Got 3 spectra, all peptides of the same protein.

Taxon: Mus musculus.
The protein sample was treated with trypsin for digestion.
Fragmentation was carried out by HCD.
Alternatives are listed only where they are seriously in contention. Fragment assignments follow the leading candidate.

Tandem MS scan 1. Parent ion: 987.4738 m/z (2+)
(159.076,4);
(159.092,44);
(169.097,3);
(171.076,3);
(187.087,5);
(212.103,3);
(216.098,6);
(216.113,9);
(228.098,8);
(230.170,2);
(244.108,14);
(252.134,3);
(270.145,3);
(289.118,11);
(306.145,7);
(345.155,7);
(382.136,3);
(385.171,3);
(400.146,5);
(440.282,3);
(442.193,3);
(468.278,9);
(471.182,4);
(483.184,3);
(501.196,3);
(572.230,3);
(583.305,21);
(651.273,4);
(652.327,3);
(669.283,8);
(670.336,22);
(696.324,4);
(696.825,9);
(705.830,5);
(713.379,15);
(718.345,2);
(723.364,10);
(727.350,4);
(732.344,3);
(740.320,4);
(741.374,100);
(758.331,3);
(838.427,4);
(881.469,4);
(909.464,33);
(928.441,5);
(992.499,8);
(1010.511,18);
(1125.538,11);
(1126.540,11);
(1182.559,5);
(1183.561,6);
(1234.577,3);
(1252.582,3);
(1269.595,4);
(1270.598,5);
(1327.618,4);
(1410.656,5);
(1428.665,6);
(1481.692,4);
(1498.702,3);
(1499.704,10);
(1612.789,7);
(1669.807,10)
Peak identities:
306.145  y2
468.278  b1
583.305  b2
670.336  b3
741.374  b4
838.427  b5
909.464  b6
1010.511  b7
1125.538  b8
1182.559  b9
1269.595  b10
1498.702  b13
345.155  y3-H2O
652.327  b3-H2O
723.364  b4-H2O
992.499  b7-H2O
440.282  a1
713.379  a4
881.469  a6
159.076  internal-SA
169.097  internal-AP
216.113  internal-GW-CO
244.108  internal-GW
252.134  internal-PAT-H2O
270.145  internal-PAT
385.171  internal-PATD
442.193  internal-PATDG
159.092  imm W
1126.540  b8 M+1
1183.561  b9 M+1
1270.598  b10 M+1
Top hit: [TMTpro]-YDSAPATDGSGTALGWT, secure

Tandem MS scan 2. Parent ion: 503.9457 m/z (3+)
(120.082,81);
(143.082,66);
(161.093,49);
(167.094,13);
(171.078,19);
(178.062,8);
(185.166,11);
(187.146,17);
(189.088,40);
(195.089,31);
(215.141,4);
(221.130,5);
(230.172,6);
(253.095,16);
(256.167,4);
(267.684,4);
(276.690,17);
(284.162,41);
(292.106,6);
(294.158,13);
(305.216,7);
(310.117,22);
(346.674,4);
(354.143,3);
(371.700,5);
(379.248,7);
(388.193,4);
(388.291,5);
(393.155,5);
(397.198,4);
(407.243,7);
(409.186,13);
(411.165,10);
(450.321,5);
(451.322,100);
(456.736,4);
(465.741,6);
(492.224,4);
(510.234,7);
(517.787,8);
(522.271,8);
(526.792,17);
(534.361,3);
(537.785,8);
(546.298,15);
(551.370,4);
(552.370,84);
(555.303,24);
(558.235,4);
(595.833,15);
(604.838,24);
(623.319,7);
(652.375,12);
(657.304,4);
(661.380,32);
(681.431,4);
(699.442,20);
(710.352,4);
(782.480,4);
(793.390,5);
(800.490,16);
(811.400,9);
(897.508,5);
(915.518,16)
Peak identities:
451.322  y1
552.370  y2
276.690  y2^2
699.442  y3
800.490  y4
915.518  y5
526.792  y6^2
555.303  y7^2
604.838  y8^2
661.380  y9^2
189.088  b2
710.352  b7
811.400  b8
534.361  y2-H2O
267.684  y2-H2O^2
681.431  y3-H2O
782.480  y4-H2O
897.508  y5-H2O
517.787  y6-H2O^2
546.298  y7-H2O^2
595.833  y8-H2O^2
652.375  y9-H2O^2
171.078  b2-H2O
284.162  b3-H2O
346.674  b7-H2O^2
793.390  b8-H2O
397.198  b8-H2O^2
161.093  a2
167.094  internal-GH-CO
187.146  internal-TL-CO
195.089  internal-GH
215.141  internal-TL
253.095  internal-HD
294.158  internal-VGH
310.117  internal-GHD
354.143  internal-HDT
407.243  internal-LVGH
409.186  internal-VGHD
411.165  internal-GHDT
120.082  imm F
305.216  whole tag
Top hit: STLVGHDTFTK[TMTpro], secure

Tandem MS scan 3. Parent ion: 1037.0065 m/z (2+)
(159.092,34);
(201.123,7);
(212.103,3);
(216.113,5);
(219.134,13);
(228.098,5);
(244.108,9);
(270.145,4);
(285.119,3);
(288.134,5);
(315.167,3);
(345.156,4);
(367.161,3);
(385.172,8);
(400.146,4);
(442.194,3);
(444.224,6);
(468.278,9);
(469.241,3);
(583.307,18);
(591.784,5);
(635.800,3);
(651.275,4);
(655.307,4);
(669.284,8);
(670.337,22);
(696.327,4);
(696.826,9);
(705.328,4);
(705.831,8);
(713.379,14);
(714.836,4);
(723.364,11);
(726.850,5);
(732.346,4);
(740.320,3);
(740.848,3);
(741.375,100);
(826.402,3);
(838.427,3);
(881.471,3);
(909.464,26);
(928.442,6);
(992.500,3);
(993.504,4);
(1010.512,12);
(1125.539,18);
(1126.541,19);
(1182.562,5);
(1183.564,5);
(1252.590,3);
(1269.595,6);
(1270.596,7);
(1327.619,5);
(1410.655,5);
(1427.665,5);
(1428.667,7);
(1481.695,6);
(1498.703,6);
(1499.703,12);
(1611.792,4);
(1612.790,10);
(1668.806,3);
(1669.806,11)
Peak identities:
219.134  y2
468.278  b1
583.307  b2
670.337  b3
741.375  b4
838.427  b5
909.464  b6
1010.512  b7
1125.539  b8
1182.562  b9
1269.595  b10
1427.665  b12
1498.703  b13
1611.792  b14
1668.806  b15
201.123  y2-H2O
444.224  y4-H2O
723.364  b4-H2O
992.500  b7-H2O
713.379  a4
881.471  a6
216.113  internal-GW-CO
244.108  internal-GW
270.145  internal-PAT
288.134  internal-WT
345.156  internal-GWT
385.172  internal-PATD
442.194  internal-PATDG
159.092  imm W
993.504  b7-H2O M+1
1126.541  b8 M+1
1183.564  b9 M+1
1270.596  b10 M+1
1428.667  b12 M+1
Top hit: [TMTpro]-YDSAPATDGSGTALGWTV, secure

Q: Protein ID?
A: Streptavidin (P22629, Streptomyces avidinii).

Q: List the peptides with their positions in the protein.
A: YDSAPATDGSGTALGWT (84-100), YDSAPATDGSGTALGWTV (84-101), STLVGHDTFTK (146-156).

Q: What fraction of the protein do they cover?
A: Sequence coverage is 16% (29 of 183 residues).